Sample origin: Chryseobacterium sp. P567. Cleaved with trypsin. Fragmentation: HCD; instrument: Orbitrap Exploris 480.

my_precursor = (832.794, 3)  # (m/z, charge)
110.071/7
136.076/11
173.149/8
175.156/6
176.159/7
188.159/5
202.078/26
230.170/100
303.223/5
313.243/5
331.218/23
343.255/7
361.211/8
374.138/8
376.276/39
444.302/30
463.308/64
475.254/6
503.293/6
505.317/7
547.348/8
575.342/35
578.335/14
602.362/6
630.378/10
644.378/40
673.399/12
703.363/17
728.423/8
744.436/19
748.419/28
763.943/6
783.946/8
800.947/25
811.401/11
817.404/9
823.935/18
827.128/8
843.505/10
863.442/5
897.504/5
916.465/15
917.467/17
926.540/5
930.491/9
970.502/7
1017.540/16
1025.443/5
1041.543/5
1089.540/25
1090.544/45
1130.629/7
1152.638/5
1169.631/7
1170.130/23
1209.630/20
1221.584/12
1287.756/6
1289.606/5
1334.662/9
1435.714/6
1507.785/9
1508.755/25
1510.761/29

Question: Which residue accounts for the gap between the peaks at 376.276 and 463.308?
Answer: Gap of 87.032 observed, consistent with residue mass 87.032 for serine (S).

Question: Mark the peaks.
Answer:
376.276: y1
463.308: y2
578.335: y3
970.502: y7
1041.543: y8
1209.630: y10
783.946: y11^2
897.504: y13^2
361.211: b1
475.254: b2
703.363: b4
817.404: b5
930.491: b6
1287.756: b7
644.378: b7^2
728.423: b9^2
763.943: b10^2
1017.540: b15^2
827.128: prec-NH3^3
230.170: whole tag

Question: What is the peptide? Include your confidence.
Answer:
1. (+229.16)-MNLN(+0.98)NIK(+229.16)PAAGSTFN(+0.98)SK(+229.16) | probable, 95%

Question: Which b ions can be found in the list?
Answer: b1, b2, b4, b5, b6, b7, b9, b10 and b15.